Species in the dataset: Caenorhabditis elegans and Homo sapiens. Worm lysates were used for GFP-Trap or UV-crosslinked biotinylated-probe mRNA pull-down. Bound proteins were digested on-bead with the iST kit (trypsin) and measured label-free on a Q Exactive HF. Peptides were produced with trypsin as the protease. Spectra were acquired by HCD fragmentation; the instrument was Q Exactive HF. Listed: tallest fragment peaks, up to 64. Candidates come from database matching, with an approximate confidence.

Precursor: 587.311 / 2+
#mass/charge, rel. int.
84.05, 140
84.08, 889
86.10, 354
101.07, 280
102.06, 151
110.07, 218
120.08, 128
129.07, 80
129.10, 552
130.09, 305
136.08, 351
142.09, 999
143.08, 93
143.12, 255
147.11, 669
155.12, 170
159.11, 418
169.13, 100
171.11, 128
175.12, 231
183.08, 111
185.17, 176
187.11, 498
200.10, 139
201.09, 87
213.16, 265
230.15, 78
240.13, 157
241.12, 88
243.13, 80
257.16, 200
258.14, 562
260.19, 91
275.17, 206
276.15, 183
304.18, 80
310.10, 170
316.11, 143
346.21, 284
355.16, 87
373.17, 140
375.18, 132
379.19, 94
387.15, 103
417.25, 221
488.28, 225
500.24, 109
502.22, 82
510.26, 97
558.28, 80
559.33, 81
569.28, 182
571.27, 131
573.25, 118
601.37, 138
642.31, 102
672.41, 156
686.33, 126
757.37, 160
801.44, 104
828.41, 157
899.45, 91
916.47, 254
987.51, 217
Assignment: K[+58.0055]AQEELAAQK, probability 75% / something else, probability 25%
Precursor neutral mass: 1172.607 Da
Identified fragments: 84.05 = immonium E-H2O | 84.08 = immonium K-NH3 | 86.10 = immonium L/I | 101.07 = immonium Q | 102.06 = immonium E | 129.10 = y1-H2O | 130.09 = y1-NH3 | 147.11 = y1 | 159.11 = a1 | 230.15 = a2 | 240.13 = b2-H2O | 241.12 = b2-NH3 | 257.16 = y2-H2O | 258.14 = b2 | 275.17 = y2 | 346.21 = y3 | 379.19 = b6++ | 387.15 = int QEE | 417.25 = y4 | 500.24 = int QEEL | 757.37 = b6 | 828.41 = b7 | 899.45 = b8 | 916.47 = y8 | 987.51 = y9